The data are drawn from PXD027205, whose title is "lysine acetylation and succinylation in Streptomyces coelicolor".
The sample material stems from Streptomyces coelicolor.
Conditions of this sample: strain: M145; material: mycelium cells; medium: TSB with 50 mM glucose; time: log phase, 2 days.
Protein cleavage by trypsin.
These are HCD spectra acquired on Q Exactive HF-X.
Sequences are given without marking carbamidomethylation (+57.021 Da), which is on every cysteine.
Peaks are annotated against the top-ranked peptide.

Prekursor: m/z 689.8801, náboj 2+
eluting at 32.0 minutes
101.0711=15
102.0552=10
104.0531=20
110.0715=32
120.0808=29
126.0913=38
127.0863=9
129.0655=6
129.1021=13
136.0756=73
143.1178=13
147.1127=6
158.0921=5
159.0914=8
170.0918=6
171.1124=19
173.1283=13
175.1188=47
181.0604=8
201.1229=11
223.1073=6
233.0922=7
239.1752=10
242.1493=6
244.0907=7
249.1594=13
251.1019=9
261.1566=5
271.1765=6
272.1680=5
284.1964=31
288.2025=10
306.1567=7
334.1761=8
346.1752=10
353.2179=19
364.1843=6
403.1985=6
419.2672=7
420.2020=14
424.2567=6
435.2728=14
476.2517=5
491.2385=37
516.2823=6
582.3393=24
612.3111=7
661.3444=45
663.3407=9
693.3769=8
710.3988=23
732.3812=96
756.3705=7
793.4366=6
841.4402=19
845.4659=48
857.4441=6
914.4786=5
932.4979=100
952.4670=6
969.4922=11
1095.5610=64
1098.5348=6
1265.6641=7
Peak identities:
y1	175.1188
y2	306.1567
y3	420.2020
y4	491.2385
y5	661.3444
y6	732.3812
y7	845.4659
y8	932.4979
y9	1095.5610
y11	1265.6641
b2	171.1124
b3	284.1964
y1-NH3	158.0921
y8-H2O	914.4786
b5-H2O	516.2823
a2	143.1178
internal SL-CO	173.1283
internal SL	201.1229
internal YS-CO	223.1073
internal YS-H2O	233.0922
internal AK[+42.0106]	242.1493
internal YS	251.1019
internal GIY	334.1761
internal IYS-H2O	346.1752
internal IYS	364.1843
imm. M	104.0531
imm. K(ac)-NH3	126.0913
imm. Y	136.0756
What it could be:
- LGIYSLAK[+42.0106]ANMR - 0.99
Modifications: acetylation on K8; Calculated mass: 1377.7439 Da; Error: +1.3 ppm; Measured neutral mass: 1377.746 Da; Residues whose order the peaks leave open: none